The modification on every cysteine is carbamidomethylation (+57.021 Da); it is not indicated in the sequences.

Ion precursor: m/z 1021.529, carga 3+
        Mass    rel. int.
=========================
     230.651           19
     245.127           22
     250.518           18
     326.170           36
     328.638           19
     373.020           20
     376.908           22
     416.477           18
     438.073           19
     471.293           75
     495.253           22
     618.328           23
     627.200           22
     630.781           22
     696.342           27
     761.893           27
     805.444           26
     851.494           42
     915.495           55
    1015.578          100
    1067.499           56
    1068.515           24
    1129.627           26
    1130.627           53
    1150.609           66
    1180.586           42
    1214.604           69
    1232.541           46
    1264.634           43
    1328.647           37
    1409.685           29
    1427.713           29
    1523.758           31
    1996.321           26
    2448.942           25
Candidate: DGIHSLLESDLTQLLVNPSDPTVM[Oxidation]PLNK, 90%
Modified residues: oxidation on M24; Monoisotopic mass: 3061.5642 Da; Intensity explained: 49%; Backbone bonds with an ion: 10 of 27; Protein's organism: Sparus aurata; Order not shown by the fragments: D1-D10, T12-Q13, P18-D20, P21-V23, P25-K28
Fragment assignments:
y4: 471.29
y5: 618.33
b13-H2O^2: 696.34
b14^2: 761.89
y8-CH4SO: 851.49
y8: 915.50
b10: 1067.50
y11-CH4SO: 1150.61
b11: 1180.59
y11: 1214.60
y12: 1328.65
b13: 1409.69
y13: 1427.71
y14-NH3: 1523.76

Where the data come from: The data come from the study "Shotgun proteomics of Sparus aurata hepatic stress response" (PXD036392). The material is from Sparus aurata. The proteins had been digested by trypsin. What were the spectra measured on? Q Exactive.